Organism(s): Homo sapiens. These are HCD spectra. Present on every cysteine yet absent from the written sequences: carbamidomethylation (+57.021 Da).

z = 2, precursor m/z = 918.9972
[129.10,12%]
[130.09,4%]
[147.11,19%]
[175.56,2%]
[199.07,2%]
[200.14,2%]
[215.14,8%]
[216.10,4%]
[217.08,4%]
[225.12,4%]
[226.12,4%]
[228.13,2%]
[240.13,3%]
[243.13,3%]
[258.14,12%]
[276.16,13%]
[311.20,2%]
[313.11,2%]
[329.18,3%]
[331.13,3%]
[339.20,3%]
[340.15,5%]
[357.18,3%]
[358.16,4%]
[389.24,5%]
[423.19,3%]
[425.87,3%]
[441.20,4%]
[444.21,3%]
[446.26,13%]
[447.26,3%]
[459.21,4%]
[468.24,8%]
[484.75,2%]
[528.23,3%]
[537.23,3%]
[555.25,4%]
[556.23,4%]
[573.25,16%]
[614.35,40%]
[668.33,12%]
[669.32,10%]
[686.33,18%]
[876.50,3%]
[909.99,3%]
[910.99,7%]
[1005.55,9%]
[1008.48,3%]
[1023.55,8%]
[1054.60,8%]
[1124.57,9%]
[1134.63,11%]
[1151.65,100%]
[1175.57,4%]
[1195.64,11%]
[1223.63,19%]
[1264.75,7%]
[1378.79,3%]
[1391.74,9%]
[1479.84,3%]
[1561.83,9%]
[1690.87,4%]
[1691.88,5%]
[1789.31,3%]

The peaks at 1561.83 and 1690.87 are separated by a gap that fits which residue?
The match is glutamate (E): gap 129.04, residue mass 129.04.

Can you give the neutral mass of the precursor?
Computed: 1835.980 Da. Method: (m/z − 1.00728) × 2.

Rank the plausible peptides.
ELDTNLPANRVPAGLEK [very high]

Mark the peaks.
129.10 is y1-H2O, 130.09 is y1-NH3, 147.11 is y1, 199.07 is int DT-H2O, 200.14 is int NL-CO, 215.14 is a2, 216.10 is int TN, 217.08 is int DT, 225.12 is b2-H2O, 226.12 is int PAG, 228.13 is int NL, 243.13 is b2, 258.14 is y2-H2O, 276.16 is y2, 329.18 is int TNL, 331.13 is int DTN, 339.20 is int PAGL, 340.15 is b3-H2O, 358.16 is b3, 389.24 is y3, 441.20 is b4-H2O, 446.26 is y4, 459.21 is b4, 468.24 is int PAGLE, 555.25 is b5-H2O, 556.23 is b5-NH3, 573.25 is b5, 614.35 is y6, 668.33 is b6-H2O, 669.32 is b6-NH3, 686.33 is b6, 909.99 is prec-H2O++, 1054.60 is y10, 1124.57 is b10, 1134.63 is y11-NH3, 1151.65 is y11, 1195.64 is a11, 1223.63 is b11, 1264.75 is y12, 1378.79 is y13, 1391.74 is b13, 1479.84 is y14, 1561.83 is b15, 1690.87 is b16, 1691.88 is b16 13C

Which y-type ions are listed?
y1, y2, y3, y4, y6, y10, y11, y12, y13 and y14.

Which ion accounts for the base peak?
It is y11 at m/z 1151.65: the last 11 residues (PANRVPAGLEK), charge 1+.